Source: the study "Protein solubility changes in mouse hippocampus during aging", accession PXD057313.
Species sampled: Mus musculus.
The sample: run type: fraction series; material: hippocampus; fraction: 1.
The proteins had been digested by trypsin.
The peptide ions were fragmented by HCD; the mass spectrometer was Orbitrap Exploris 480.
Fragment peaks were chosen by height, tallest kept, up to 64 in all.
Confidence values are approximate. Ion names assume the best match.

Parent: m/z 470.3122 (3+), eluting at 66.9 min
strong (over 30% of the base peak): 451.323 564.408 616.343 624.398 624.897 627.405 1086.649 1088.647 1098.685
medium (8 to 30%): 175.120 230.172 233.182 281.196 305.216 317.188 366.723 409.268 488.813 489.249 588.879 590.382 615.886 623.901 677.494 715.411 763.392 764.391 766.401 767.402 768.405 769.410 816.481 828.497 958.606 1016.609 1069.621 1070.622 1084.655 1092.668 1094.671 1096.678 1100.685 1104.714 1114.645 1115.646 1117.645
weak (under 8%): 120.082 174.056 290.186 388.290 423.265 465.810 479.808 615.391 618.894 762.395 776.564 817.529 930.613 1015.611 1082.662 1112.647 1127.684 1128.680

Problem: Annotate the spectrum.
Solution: {"451.323": "y1 +K(tmtpro)", "564.408": "y2 +L", "677.494": "y3 +I", "776.564": "y4 +V", "317.188": "b3^2+ +(tmtpro)-GRD", "366.723": "b4^2+ +V", "423.265": "b5^2+ +I", "958.606": "b6 +L", "479.808": "b6^2+", "616.343": "b3-17", "715.411": "b4-17", "828.497": "b5-17", "930.613": "a6", "305.216": "whole tag"}

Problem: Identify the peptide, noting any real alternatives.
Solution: (tmtpro)-GRDVILK(tmtpro) (confidence 0.95)

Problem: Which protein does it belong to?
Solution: Neural cell adhesion molecule 1 (Ncam1, P13595), residues 155 to 161.